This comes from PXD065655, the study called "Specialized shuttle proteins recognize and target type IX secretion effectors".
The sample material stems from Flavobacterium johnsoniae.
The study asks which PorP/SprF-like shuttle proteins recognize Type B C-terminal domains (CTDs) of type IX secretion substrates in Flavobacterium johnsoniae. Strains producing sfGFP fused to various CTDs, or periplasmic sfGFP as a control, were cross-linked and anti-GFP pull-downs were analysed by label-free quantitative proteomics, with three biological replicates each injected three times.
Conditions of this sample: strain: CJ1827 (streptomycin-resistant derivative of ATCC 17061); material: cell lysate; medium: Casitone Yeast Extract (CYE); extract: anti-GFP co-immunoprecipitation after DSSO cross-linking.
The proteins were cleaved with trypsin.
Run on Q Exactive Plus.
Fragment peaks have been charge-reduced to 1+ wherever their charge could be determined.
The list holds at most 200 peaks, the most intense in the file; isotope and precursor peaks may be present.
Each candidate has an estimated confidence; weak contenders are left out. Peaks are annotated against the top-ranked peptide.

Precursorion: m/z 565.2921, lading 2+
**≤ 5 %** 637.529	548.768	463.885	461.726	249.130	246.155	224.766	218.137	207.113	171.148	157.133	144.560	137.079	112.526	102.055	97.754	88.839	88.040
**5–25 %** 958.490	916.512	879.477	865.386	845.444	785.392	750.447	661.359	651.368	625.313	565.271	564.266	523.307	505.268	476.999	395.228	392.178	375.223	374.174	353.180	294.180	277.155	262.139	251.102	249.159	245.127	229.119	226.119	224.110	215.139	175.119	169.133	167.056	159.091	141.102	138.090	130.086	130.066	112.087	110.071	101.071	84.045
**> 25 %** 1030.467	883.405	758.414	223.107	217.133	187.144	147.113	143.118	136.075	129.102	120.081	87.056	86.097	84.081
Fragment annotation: {"147.113": "y1 +K", "262.139": "y2 +D", "375.223": "y3 +I", "651.368": "y5 +YL", "879.477": "y7 +EV", "251.102": "b2 +SY", "129.102": "y1-H2O", "130.086": "y1-NH3", "223.107": "a2", "392.178": "int(YEV)", "505.268": "int(EVYL)", "84.045": "immonium E-H2O", "84.081": "immonium K-NH3", "86.097": "immonium L/I", "88.040": "immonium D", "102.055": "immonium E", "136.075": "immonium Y", "137.079": "immonium Y isotope", "224.110": "a2 isotope"}
Peptide call: SYEVYLIDK - 99%
Modifications: none | Calculated monoisotopic mass: 1128.5703 Da | Intensity explained: 41% | Bonds covered: 5 of 8 | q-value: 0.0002 | Source protein: Uncharacterized protein (SAMN05444388_105184, A0A1M5NZY9) | Position in protein: 141-149 | Protein's organism: Flavobacterium johnsoniae | Precursor neutral mass: 1128.570 Da